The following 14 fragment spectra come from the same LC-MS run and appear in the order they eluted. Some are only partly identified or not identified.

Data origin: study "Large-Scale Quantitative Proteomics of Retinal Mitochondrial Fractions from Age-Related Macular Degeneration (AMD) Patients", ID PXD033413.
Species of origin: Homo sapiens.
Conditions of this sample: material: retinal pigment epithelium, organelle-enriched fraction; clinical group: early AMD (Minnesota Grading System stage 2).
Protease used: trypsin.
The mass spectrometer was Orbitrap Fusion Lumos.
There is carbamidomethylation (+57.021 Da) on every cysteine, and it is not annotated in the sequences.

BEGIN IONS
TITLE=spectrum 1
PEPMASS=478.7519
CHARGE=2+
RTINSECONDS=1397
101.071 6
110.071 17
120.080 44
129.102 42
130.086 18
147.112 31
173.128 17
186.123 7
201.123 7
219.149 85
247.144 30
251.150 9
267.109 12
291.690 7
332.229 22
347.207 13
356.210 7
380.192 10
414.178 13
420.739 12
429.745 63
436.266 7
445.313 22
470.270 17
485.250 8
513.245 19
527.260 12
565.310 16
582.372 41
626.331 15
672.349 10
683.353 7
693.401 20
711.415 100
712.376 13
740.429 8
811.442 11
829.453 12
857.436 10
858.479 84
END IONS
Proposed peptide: VGQSIMHGK
Conf.: high, 90%
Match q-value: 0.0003
Peaks accounted for:
ion	m/z
y1	147.11
y6	672.35
y8	857.44
y1-17	130.09
y2-18	186.12
a2	129.10
Imm-Q	101.07
Imm-H	110.07
Probable co-eluting peptide: VFEHIGKK, 2+, precursor 479.28. Ions: b2 247.14, y3 332.23, y4 445.31, b4 513.25, y5 582.37, b5 626.33, b6 683.35, y6 711.42, b7 811.44, y7 858.48

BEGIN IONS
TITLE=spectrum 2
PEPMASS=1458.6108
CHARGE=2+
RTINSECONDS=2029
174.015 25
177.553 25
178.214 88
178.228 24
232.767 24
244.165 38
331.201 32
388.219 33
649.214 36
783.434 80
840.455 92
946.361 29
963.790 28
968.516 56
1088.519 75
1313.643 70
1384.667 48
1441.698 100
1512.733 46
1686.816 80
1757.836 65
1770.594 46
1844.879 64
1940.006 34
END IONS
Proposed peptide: YGSDDECSSASASSAGAGSNSGAGPGGALGSPK
Conf.: high, 90%
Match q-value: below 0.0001
Peaks accounted for:
ion	m/z
y2	244.17
y3	331.20
y4	388.22
y9	783.43
y10	840.46
y12	968.52
y16	1313.64
y17	1384.67
y18	1441.70
y19	1512.73
y21	1686.82
y22	1757.84
y23	1844.88
b6-18	649.21

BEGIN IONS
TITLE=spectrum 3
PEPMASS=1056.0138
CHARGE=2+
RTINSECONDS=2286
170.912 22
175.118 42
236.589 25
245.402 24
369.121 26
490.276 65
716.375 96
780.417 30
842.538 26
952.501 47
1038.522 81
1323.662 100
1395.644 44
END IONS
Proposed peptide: AEGSMAQLPHHHVPEPAFR
Conf.: high, 90%
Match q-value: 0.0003
Peaks accounted for:
ion	m/z
y1	175.12
y4	490.28
y6	716.38
y8	952.50
y11	1323.66
b13	1395.64

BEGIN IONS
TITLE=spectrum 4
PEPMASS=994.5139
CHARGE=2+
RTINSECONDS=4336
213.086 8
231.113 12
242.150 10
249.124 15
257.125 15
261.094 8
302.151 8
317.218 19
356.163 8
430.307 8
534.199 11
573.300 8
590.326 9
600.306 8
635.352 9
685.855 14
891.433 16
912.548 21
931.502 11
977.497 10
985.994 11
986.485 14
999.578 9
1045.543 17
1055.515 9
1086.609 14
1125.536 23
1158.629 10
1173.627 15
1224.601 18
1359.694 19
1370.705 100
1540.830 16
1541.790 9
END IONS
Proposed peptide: FTAQGLPDLNHSQVYAVK
Conf.: high, 90%
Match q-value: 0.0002
Peaks accounted for:
ion	m/z
y3	317.22
y8	931.50
y9	1045.54
y10	1158.63
y12	1370.71
y12^2+	685.86
b2	249.12
b2-18	231.11
b3-18	302.15
p-17^2+	985.99
PD internal	213.09
AQG internal	257.13

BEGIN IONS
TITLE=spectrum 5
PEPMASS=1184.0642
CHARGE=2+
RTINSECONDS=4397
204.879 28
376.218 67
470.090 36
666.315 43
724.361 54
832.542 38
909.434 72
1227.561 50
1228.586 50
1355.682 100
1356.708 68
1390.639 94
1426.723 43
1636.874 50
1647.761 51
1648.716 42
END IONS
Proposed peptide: IIM[Oxidation]TSSASGIYGNFGQANYSAAK
Conf.: high, 90%
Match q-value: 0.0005
Peaks accounted for:
ion	m/z
y4	376.22
y7	724.36
y9	909.43
y12	1227.56
y13	1390.64
y16	1647.76

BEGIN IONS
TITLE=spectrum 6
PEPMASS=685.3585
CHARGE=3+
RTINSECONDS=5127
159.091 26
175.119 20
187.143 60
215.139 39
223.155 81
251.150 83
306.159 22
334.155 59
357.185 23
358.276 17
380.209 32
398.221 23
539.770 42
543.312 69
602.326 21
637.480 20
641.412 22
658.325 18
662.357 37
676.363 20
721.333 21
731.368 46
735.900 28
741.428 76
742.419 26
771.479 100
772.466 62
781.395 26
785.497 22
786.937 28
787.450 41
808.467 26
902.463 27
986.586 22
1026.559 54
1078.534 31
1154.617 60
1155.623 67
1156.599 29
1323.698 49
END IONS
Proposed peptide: HLFWFPAEAFHKPGLEK
Conf.: very high, 99%
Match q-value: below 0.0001
Peaks accounted for:
ion	m/z
y5	543.31
y7	808.47
y9	1026.56
y10	1155.62
y12	1323.70
y12^2+	662.36
y13^2+	735.90
y15^2+	902.46
b2	251.15
b3	398.22
b5	731.37
b3-18	380.21
b5-18^2+	357.19
a2	223.16
FW-28 internal	306.16
FW internal	334.16
Imm-W	159.09

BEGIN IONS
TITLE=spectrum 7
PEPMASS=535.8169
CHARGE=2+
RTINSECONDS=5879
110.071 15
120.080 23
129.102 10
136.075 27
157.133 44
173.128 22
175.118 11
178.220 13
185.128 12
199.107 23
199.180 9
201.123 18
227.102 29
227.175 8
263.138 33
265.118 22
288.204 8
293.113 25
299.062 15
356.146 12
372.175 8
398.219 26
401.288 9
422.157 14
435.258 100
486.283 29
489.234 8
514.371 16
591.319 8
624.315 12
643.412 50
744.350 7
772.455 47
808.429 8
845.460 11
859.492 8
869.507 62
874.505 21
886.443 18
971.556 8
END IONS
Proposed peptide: LSPEELLLR selected as M+1
Conf.: high, 90%
Peaks accounted for:
ion	m/z
y1	175.12
y2	288.20
y3	401.29
y4	514.37
y5	643.41
y6	772.46
y7	869.51
y7^2+	435.26
b2	201.12
a2	173.13
PE-28 internal	199.11
LL-28 internal	199.18
PE internal	227.10
LL internal	227.18
PEE internal	356.15
EEL internal	372.18

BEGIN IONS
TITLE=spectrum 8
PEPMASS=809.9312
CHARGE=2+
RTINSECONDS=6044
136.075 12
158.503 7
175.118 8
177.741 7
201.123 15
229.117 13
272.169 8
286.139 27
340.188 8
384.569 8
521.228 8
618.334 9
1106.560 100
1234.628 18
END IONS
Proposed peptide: DIGVKPEFSFNIPR
Conf.: high, 90%
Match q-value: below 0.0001
Peaks accounted for:
ion	m/z
y1	175.12
y2	272.17
y9	1106.56
b2	229.12
b3	286.14
a2	201.12

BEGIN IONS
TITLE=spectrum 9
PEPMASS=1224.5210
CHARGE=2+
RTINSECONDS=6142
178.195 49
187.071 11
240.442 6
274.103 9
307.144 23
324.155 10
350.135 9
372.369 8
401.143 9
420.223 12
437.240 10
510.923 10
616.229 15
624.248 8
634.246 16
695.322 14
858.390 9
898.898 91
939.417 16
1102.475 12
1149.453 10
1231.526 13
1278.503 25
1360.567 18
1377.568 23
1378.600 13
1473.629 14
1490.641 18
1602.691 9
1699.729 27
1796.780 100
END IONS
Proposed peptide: GYGESSAPPEIEEYCMEVLCK
Conf.: very high, 99%
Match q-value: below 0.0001
Peaks accounted for:
ion	m/z
y2	307.14
y3	420.22
y7	939.42
y8	1102.48
y9	1231.53
y10	1360.57
y11	1473.63
y12	1602.69
y13	1699.73
y14	1796.78
y14^2+	898.90
b7-18	634.25
GE internal	187.07
GES internal	274.10
PPE internal	324.16
YGE internal	350.14
PPEI internal	437.24
PPEIEE internal	695.32

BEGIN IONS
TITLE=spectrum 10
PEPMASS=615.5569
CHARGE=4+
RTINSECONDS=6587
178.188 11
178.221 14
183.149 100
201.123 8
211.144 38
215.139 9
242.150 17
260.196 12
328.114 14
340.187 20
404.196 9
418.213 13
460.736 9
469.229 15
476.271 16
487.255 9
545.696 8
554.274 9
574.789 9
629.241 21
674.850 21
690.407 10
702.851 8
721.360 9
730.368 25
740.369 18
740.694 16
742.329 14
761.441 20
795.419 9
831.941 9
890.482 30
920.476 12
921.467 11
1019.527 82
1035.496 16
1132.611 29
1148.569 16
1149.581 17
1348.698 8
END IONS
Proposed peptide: GALPDDTEALQSLIDTHKEFMK
Conf.: high, 90%
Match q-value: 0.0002
Peaks accounted for:
ion	m/z
y4	554.27
y7	920.48
y7^2+	460.74
y8	1035.50
y9	1148.57
y9^2+	574.79
y11	1348.70
y11^2+	674.85
y13^2+	795.42
b3	242.15
y12-17^2+	730.37
PDD internal	328.11
PDDTEA internal	629.24
y9 isotope	1149.58

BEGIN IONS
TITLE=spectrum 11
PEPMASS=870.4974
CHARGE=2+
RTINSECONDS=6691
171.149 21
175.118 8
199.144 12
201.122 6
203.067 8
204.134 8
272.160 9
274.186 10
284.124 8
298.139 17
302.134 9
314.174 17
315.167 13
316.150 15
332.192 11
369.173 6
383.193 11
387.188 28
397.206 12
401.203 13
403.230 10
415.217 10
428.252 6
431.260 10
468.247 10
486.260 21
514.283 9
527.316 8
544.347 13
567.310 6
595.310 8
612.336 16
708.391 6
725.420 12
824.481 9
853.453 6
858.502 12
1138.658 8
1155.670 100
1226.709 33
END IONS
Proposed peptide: VVDSLAPSITNVLVQGK
Conf.: very high, 99%
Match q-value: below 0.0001
Peaks accounted for:
ion	m/z
y2	204.13
y3	332.19
y4	431.26
y5	544.35
y8	858.50
y11	1155.67
y12	1226.71
b2	199.14
b4	401.20
b5	514.28
y3-17	315.17
y5-17	527.32
b4-18	383.19
b6-18	567.31
a2	171.15
SL internal	201.12
DS internal	203.07
SLA internal	272.16
VDS-18 internal	284.12
DSL-18 internal	298.14
VDS internal	302.13
DSL internal	316.15
DSLA internal	387.19
VDSL internal	415.22
ITNV internal	428.25
PSITNV internal	612.34

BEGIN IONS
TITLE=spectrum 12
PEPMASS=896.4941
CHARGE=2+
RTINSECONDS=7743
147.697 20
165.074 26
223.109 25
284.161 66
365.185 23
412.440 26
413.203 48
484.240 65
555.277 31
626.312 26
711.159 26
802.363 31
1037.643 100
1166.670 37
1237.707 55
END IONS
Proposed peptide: [Acetyl]-AAVEAAAEPVTVVAAVGPK
Conf.: high, 90%
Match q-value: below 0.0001
Peaks accounted for:
ion	m/z
y11	1037.64
y12	1166.67
y13	1237.71
b3	284.16
b4	413.20
b5	484.24
b6	555.28
b7	626.31

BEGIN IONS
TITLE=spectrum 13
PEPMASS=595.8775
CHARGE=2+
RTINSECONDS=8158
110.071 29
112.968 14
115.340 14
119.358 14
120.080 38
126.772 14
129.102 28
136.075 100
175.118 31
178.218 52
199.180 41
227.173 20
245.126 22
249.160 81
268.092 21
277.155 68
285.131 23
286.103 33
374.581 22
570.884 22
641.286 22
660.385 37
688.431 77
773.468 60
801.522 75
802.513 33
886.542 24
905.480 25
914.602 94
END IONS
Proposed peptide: YLLLTSIVLR
Conf.: high, 90%
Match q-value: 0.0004
Peaks accounted for:
ion	m/z
y1	175.12
y6	688.43
y7	801.52
y8	914.60
b2	277.16
a2	249.16
LL-28 internal	199.18
LL internal	227.17
Imm-Y	136.08

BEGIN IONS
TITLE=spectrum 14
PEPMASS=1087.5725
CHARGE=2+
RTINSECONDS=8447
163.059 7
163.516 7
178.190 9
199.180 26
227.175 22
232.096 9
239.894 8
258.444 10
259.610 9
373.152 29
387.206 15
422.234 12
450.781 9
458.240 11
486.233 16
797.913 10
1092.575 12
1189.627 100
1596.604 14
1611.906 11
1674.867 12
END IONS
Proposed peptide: ILMAAPGM[Oxidation]AIPPFIMNTLEK
Conf.: low, 60%
Peaks accounted for:
ion	m/z
y9	1092.58
y10	1189.63
y15	1674.87
b2	227.18
a2	199.18
APGM[Oxidation] internal	373.15
LMAA internal	387.21